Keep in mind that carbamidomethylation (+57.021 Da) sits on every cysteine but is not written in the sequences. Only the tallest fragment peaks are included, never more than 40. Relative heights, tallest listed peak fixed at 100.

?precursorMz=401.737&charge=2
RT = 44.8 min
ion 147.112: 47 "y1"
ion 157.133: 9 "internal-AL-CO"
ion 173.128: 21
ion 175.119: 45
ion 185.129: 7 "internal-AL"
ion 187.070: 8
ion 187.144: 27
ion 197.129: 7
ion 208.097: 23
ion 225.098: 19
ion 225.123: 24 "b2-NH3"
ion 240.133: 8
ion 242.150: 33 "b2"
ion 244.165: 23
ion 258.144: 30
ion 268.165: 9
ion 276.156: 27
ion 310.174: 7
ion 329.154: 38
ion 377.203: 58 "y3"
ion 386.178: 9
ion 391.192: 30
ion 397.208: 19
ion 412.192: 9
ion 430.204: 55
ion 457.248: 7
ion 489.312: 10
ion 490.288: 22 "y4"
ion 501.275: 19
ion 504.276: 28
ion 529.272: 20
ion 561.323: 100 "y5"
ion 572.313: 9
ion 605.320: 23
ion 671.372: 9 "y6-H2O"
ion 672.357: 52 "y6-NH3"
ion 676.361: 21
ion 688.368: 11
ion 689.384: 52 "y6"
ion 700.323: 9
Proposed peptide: LQALETK - 30%; alternatively LQAIETK - 30%; alternatively LQTAIEK - 25%; alternatively LQALTEK - 10%
Precursor neutral mass: 801.459 Da

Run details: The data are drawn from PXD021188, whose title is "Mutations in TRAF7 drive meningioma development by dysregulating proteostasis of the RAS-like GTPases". This one is from Homo sapiens. The sample: material: primary meningeal cells; extract: tryptic digest, total proteome. The peptides result from digestion with trypsin. Acquisition was done on Q Exactive HF.